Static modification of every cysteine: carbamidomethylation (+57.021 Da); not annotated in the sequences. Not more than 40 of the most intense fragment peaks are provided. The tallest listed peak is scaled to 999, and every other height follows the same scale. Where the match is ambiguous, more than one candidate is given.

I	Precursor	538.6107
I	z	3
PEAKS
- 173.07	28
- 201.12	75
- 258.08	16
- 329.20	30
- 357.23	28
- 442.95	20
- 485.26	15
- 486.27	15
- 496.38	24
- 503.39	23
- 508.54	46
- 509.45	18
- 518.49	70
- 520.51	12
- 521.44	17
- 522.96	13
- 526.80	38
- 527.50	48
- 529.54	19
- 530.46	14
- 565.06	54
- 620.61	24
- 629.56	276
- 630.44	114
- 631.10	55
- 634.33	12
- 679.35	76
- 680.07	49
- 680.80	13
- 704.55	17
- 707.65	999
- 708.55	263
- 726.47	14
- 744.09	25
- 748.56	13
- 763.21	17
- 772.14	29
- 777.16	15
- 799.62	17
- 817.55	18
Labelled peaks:
a2	173.07
b2	201.12
a4	329.20
b4	357.23
y4	503.39
y8++	508.54
y9++	565.06
y10++	629.56
y12++	707.65
y13++	772.14
Top candidate: AEGVELMHLMLQSR
How sure: confident
PTMs: none
Chemical formula: C68H116N20O21S2
Monoisotopic mass: 1612.8065 Da
Matched intensity: 59%
Bonds covered: 6 of 13
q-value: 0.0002
Protein: Beta-catenin-like protein 1 N-terminal domain-containing protein (CHLRE_02g093300v5, A0A2K3E1E8)
Residues: 362-375
Protein's organism: Chlamydomonas reinhardtii
Neutral mass: 1612.810 Da

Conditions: Derived from Chlamydomonas reinhardtii. Recorded for this sample: run type: fraction series; strain: UTEX 2337 (cell wall-less); material: whole cells; extract: nuclear extract (CelLytic PN kit); method: size exclusion fractionation (BioSep-SEC-s4000), Orbitrap Fusion; fraction: 27. Proteolytic enzyme: trypsin. Low-resolution MS/MS; allow 0.5 m/z on fragment masses.